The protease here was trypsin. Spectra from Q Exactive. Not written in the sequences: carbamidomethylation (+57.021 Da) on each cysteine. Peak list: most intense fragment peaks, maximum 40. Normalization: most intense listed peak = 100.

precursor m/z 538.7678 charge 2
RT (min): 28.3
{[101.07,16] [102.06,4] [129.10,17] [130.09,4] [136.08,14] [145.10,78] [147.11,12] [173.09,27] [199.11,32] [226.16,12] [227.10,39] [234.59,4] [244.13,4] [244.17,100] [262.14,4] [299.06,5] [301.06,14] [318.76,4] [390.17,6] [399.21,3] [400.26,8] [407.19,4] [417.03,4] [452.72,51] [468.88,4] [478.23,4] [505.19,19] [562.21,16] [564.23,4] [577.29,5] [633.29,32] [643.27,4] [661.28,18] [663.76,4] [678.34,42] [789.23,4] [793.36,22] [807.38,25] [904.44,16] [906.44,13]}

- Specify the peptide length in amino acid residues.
  A total of 10 residues.

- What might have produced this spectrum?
  TAPEYDGVPK
Conf.: almost certain

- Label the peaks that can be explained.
  147.11 is y1, 244.17 is y2, 400.26 is y4, 678.34 is y6, 807.38 is y7, 904.44 is y8, 452.72 is y8++, 173.09 is b2, 129.10 is y1-H2O, 130.09 is y1-NH3, 226.16 is y2-H2O, 145.10 is a2, 199.11 is internal PE-CO, 227.10 is internal PE, 390.17 is internal PEY, 505.19 is internal PEYD, 562.21 is internal PEYDG, 661.28 is internal PEYDGV, 102.06 is immonium E, 136.08 is immonium Y